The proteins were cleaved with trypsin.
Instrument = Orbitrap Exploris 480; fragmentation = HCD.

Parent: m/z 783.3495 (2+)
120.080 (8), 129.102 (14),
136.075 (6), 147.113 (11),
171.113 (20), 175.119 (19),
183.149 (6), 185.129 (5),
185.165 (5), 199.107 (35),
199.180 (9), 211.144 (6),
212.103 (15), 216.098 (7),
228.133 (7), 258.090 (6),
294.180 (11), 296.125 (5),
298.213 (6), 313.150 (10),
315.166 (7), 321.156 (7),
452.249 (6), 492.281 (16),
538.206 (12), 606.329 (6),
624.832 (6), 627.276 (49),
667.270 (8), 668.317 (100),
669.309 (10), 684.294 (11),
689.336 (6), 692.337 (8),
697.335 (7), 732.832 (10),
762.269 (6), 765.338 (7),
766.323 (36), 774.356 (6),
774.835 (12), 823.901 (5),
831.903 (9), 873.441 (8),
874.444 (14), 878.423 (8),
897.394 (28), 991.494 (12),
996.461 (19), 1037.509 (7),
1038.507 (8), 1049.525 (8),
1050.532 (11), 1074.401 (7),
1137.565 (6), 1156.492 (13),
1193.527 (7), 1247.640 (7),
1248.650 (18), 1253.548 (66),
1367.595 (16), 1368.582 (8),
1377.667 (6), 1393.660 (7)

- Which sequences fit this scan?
  TPNPC(cam)VMC(cam)NPTFK
Confidence in the match: high, 99%

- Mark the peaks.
  120.080 (F immonium), 129.102 (y1-H2O), 147.113 (y1), 171.113 (a2), 199.107 (b2), 212.103 (internal-PN), 258.090 (internal-PC(cam)), 294.180 (y2), 296.125 (b3-NH3), 313.150 (b3), 492.281 (y4), 606.329 (y5), 627.276 (y10++), 684.294 (y11++), 762.269 (internal-PC(cam)VMC(cam)N), 774.835 (parent-NH3++), 897.394 (y7), 996.461 (y8), 1156.492 (y9), 1253.548 (y10), 1367.595 (y11)

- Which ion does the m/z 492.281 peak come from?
  The ion y4 accounts for m/z 492.281: the last 4 residues (PTFK), charge 1+.

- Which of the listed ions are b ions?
  b2 and b3.